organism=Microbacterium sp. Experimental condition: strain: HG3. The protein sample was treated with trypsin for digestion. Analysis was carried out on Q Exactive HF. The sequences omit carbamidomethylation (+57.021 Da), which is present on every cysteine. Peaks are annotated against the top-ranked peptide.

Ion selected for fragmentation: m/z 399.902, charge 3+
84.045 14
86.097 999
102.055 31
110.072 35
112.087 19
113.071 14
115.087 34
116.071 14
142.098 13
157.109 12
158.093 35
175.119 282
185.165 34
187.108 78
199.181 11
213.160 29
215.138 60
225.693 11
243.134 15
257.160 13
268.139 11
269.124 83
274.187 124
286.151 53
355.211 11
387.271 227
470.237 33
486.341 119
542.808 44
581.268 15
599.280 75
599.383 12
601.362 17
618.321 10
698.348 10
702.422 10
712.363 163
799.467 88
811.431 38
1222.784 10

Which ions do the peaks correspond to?
175.119 y1 +R, 274.187 y2 +V, 387.271 y3 +L, 486.341 y4 +V, 601.362 y5 +D, 799.467 y7 +PT, 542.808 y9(2+) +ER, 243.134 b2 +IE, 712.363 b6, 811.431 b7 +V, 157.109 y1-H2O, 158.093 y1-NH3, 257.160 y2-NH3, 215.138 a2, 185.165 internal-VL-CO, 213.160 internal-VL, 268.139 internal-ER-H2O, 286.151 internal-ER, 355.211 internal-RPT, 470.237 internal-RPTD, 84.045 imm E-H2O, 86.097 imm L/I, 102.055 imm E, 112.087 imm R-NH3

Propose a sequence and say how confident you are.
IERPTDVLVR, confident, 99%

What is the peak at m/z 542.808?
The peak at m/z 542.808 comes from y9(2+), that is, the last 9 residues (ERPTDVLVR), charge 2+.

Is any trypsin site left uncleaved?
No.

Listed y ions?
y1, y2, y3, y4, y5, y7 and y9.